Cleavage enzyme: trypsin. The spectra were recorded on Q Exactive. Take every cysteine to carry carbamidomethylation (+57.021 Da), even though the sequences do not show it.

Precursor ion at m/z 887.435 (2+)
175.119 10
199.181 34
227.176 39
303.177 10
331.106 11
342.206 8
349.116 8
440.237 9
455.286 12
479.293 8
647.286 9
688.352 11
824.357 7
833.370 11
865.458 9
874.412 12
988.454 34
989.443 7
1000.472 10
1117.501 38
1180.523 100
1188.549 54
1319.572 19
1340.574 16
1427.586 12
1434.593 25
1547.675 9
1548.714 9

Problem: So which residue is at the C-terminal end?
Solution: R, arginine.

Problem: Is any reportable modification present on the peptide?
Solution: No modifications to list.

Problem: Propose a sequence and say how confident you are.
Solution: LLLDMAENGETFHQR (confidence 99%)

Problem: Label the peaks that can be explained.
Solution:
175.119	y1
199.181	a2
227.176	b2
303.177	y2
440.237	y3
455.286	b4
688.352	y5
874.412	y7
988.454	y8
1117.501	y9
1188.549	y10
1319.572	y11
1434.593	y12
1547.675	y13

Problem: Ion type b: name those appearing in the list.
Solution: b2 and b4.

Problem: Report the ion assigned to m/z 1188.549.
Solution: Ion: y10. m/z: 1188.549. Corresponds to the last 10 residues (AENGETFHQR), charge 1+.

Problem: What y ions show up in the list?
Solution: y1, y2, y3, y5, y7, y8, y9, y10, y11, y12 and y13.

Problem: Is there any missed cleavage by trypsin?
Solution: Zero.